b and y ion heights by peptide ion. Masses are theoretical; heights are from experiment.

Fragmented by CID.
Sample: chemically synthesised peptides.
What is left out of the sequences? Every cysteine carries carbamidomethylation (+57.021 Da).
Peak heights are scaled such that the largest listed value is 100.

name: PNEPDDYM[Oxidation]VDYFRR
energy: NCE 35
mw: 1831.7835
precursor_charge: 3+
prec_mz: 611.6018
peaks:
- [212.103, 10, "b(2)"]
- [321.180, 10, "y(4)²⁺"]
- [341.146, 18, "b(3)"]
- [501.745, 2, "y(7)²⁺"]
- [553.225, 3, "b(5)"]
- [583.277, 27, "y(8)²⁺"]
- [640.790, 9, "y(9)²⁺"]
- [641.352, 14, "y(4)"]
- [668.252, 6, "b(6)"]
- [698.304, 8, "y(10)²⁺"]
- [746.830, 100, "y(11)²⁺"]
- [811.351, 32, "y(12)²⁺"]
- [829.843, 1, "b(13)²⁺"]
- [831.316, 1, "b(7)"]
- [868.373, 32, "y(13)²⁺"]
- [1192.446, 1, "b(10)"]

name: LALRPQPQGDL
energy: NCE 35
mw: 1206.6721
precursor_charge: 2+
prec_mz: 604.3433
peaks:
- [185.128, 1, "b(2)"]
- [247.129, 3, "y(2)"]
- [298.213, 3, "b(3)"]
- [304.150, 2, "y(3)"]
- [388.742, 2, "b(7)²⁺"]
- [432.209, 2, "y(4)"]
- [452.772, 16, "b(8)²⁺"]
- [454.314, 39, "b(4)"]
- [455.741, 11, "y(8)²⁺"]
- [481.283, 9, "b(9)²⁺"]
- [512.283, 37, "y(9)²⁺"]
- [529.262, 85, "y(5)"]
- [538.796, 100, "b(10)²⁺"]
- [547.801, 15, "y(10)²⁺"]
- [551.366, 13, "b(5)"]
- [657.320, 1, "y(6)"]
- [679.425, 100, "b(6)"]
- [754.373, 31, "y(7)"]
- [776.478, 6, "b(7)"]
- [904.536, 22, "b(8)"]
- [910.474, 9, "y(8)"]
- [961.558, 7, "b(9)"]
- [1023.558, 5, "y(9)"]
- [1076.585, 5, "b(10)"]
- [1094.595, 1, "y(10)"]

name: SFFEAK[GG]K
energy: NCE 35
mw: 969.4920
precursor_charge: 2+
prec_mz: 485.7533
peaks:
- [147.113, 2, "y(1)"]
- [235.108, 31, "b(2)"]
- [368.703, 39, "y(5)²⁺"]
- [382.176, 12, "b(3)"]
- [389.251, 10, "y(2)"]
- [412.701, 1, "b(6)²⁺"]
- [442.237, 6, "y(6)²⁺"]
- [460.288, 30, "y(3)"]
- [511.219, 8, "b(4)"]
- [582.256, 4, "b(5)"]
- [589.330, 35, "y(4)"]
- [736.399, 100, "y(5)"]
- [824.394, 6, "b(6)"]

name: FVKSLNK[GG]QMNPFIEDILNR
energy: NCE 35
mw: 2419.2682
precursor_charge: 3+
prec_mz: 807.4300
peaks:
- [247.144, 2, "b(2)"]
- [258.169, 2, "y(4)²⁺"]
- [289.162, 5, "y(2)"]
- [345.203, 2, "b(6)²⁺"]
- [375.239, 4, "b(3)"]
- [402.246, 13, "y(3)"]
- [436.745, 1, "y(7)²⁺"]
- [462.271, 4, "b(4)"]
- [466.272, 3, "b(7)²⁺"]
- [510.280, 3, "y(8)²⁺"]
- [515.330, 21, "y(4)"]
- [530.301, 7, "b(8)²⁺"]
- [558.806, 61, "y(9)²⁺"]
- [575.355, 14, "b(5)"]
- [595.821, 11, "b(9)²⁺"]
- [615.828, 11, "y(10)²⁺"]
- [630.357, 32, "y(5)"]
- [652.843, 32, "b(10)²⁺"]
- [681.348, 5, "y(11)²⁺"]
- [689.398, 11, "b(6)"]
- [701.369, 9, "b(11)²⁺"]
- [745.377, 9, "y(12)²⁺"]
- [759.400, 67, "y(6)"]
- [774.903, 22, "b(12)²⁺"]
- [831.445, 23, "b(13)²⁺"]
- [866.446, 10, "y(13)²⁺"]
- [872.484, 52, "y(7)"]
- [895.967, 19, "b(14)²⁺"]
- [923.467, 16, "y(14)²⁺"]
- [931.536, 10, "b(7)"]
- [953.480, 15, "b(15)²⁺"]
- [980.009, 7, "y(15)²⁺"]
- [1010.022, 11, "b(16)²⁺"]
- [1019.552, 17, "y(8)"]
- [1023.525, 42, "y(16)²⁺"]
- [1059.595, 10, "b(8)"]
- [1066.564, 9, "b(17)²⁺"]
- [1087.573, 15, "y(17)²⁺"]
- [1116.605, 100, "y(9)"]
- [1123.586, 9, "b(18)²⁺"]
- [1190.635, 12, "b(9)"]
- [1230.648, 22, "y(10)"]
- [1304.678, 19, "b(10)"]
- [1361.688, 6, "y(11)"]
- [1489.747, 1, "y(12)"]

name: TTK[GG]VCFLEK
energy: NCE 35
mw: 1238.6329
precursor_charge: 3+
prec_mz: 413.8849
peaks:
- [147.113, 7, "y(1)"]
- [195.123, 2, "y(3)²⁺"]
- [203.103, 14, "b(2)"]
- [223.124, 1, "b(3)²⁺"]
- [268.658, 13, "y(4)²⁺"]
- [272.658, 18, "b(4)²⁺"]
- [276.155, 10, "y(2)"]
- [348.673, 33, "y(5)²⁺"]
- [352.673, 26, "b(5)²⁺"]
- [389.239, 67, "y(3)"]
- [398.207, 22, "y(6)²⁺"]
- [426.208, 5, "b(6)²⁺"]
- [445.241, 7, "b(3)"]
- [482.750, 5, "b(7)²⁺"]
- [519.276, 100, "y(7)²⁺"]
- [536.308, 73, "y(4)"]
- [544.309, 10, "b(4)"]
- [547.271, 7, "b(8)²⁺"]
- [569.800, 21, "y(8)²⁺"]
- [696.339, 27, "y(5)"]
- [704.340, 3, "b(5)"]
- [795.407, 4, "y(6)"]

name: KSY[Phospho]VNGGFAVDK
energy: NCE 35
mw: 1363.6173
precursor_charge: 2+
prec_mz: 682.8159
peaks:
- [216.134, 9, "b(2)"]
- [262.140, 43, "y(2)"]
- [347.182, 2, "y(7)²⁺"]
- [361.208, 22, "y(3)"]
- [365.152, 1, "b(6)²⁺"]
- [393.663, 1, "b(7)²⁺"]
- [404.203, 7, "y(8)²⁺"]
- [432.245, 31, "y(4)"]
- [453.738, 5, "y(9)²⁺"]
- [459.164, 4, "b(3)"]
- [467.197, 3, "b(8)²⁺"]
- [502.716, 6, "b(9)²⁺"]
- [552.250, 11, "b(10)²⁺"]
- [558.232, 18, "b(4)"]
- [575.252, 5, "y(10)²⁺"]
- [579.314, 14, "y(5)"]
- [618.768, 17, "y(11)²⁺"]
- [636.335, 22, "y(6)"]
- [672.275, 10, "b(5)"]
- [693.357, 28, "y(7)"]
- [729.297, 8, "b(6)"]
- [786.318, 15, "b(7)"]
- [807.400, 58, "y(8)"]
- [906.468, 20, "y(9)"]
- [933.387, 35, "b(8)"]
- [1004.424, 54, "b(9)"]
- [1103.492, 86, "b(10)"]
- [1149.498, 20, "y(10)"]
- [1218.519, 87, "b(11)"]
- [1236.530, 100, "y(11)"]

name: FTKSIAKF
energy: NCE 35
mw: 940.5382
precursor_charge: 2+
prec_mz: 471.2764
peaks:
- [166.086, 28, "y(1)"]
- [239.655, 1, "y(4)²⁺"]
- [249.123, 28, "b(2)"]
- [294.181, 22, "y(2)"]
- [347.218, 39, "y(6)²⁺"]
- [365.218, 16, "y(3)"]
- [377.218, 8, "b(3)"]
- [388.737, 66, "b(7)²⁺"]
- [397.742, 95, "y(7)²⁺"]
- [464.250, 8, "b(4)"]
- [478.302, 4, "y(4)"]
- [565.334, 56, "y(5)"]
- [577.334, 18, "b(5)"]
- [648.372, 100, "b(6)"]
- [693.429, 69, "y(6)"]
- [776.466, 48, "b(7)"]
- [794.477, 22, "y(7)"]

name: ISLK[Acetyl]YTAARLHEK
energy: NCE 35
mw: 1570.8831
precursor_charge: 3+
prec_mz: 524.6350
peaks:
- [201.123, 9, "b(2)"]
- [276.155, 2, "y(2)"]
- [377.222, 1, "y(6)²⁺"]
- [413.214, 4, "y(3)"]
- [445.753, 1, "b(8)²⁺"]
- [463.264, 7, "y(8)²⁺"]
- [484.313, 5, "b(4)"]
- [544.796, 32, "y(9)²⁺"]
- [629.849, 40, "y(10)²⁺"]
- [647.376, 3, "b(5)"]
- [648.875, 4, "b(11)²⁺"]
- [686.391, 94, "y(11)²⁺"]
- [713.396, 7, "b(12)²⁺"]
- [729.907, 100, "y(12)²⁺"]

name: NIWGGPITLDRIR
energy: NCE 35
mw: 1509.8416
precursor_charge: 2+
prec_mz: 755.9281
peaks:
- [228.134, 4, "b(2)"]
- [288.203, 23, "y(2)"]
- [414.214, 8, "b(3)"]
- [443.777, 2, "y(7)²⁺"]
- [444.304, 100, "y(3)"]
- [471.235, 10, "b(4)"]
- [492.303, 13, "y(8)²⁺"]
- [520.814, 17, "y(9)²⁺"]
- [528.257, 5, "b(5)"]
- [549.325, 15, "y(10)²⁺"]
- [559.331, 3, "y(4)"]
- [612.330, 11, "b(11)²⁺"]
- [625.309, 22, "b(6)"]
- [642.365, 71, "y(11)²⁺"]
- [672.415, 4, "y(5)"]
- [698.907, 13, "y(12)²⁺"]
- [738.393, 53, "b(7)"]
- [773.463, 4, "y(6)"]
- [839.441, 5, "b(8)"]
- [886.547, 3, "y(7)"]
- [952.525, 5, "b(9)"]
- [983.600, 5, "y(8)"]
- [1040.621, 4, "y(9)"]
- [1067.552, 23, "b(10)"]
- [1097.643, 11, "y(10)"]
- [1223.653, 13, "b(11)"]
- [1283.722, 4, "y(11)"]
- [1336.737, 20, "b(12)"]